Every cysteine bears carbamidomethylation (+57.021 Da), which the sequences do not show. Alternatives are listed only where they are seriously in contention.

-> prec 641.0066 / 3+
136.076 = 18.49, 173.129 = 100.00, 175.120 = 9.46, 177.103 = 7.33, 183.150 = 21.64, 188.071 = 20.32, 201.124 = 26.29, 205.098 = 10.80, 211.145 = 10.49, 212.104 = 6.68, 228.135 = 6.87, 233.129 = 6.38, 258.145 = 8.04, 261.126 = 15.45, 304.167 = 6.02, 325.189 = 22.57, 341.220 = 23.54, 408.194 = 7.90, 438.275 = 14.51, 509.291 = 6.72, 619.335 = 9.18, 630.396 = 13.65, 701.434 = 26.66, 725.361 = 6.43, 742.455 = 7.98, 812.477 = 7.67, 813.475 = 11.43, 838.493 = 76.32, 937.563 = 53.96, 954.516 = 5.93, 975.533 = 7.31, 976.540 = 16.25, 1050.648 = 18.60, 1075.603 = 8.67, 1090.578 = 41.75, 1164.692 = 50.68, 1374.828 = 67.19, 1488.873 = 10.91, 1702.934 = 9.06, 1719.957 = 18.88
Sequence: GPALVDVVTDPNALSMPPK [60%]
Precursor neutral mass: 1919.998 Da
Annotated peaks:
* 341.220 = y3
* 954.516 = y9
* 438.275 = b5

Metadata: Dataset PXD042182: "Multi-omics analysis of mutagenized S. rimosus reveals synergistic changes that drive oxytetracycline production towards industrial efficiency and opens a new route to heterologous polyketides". The sample material stems from Streptomyces rimosus subsp. rimosus. Conditions of this sample: material: cells. Proteins were digested with trypsin. The peptides were measured on Q Exactive HF. The software merged each recognised isotope cluster into one peak at charge 1.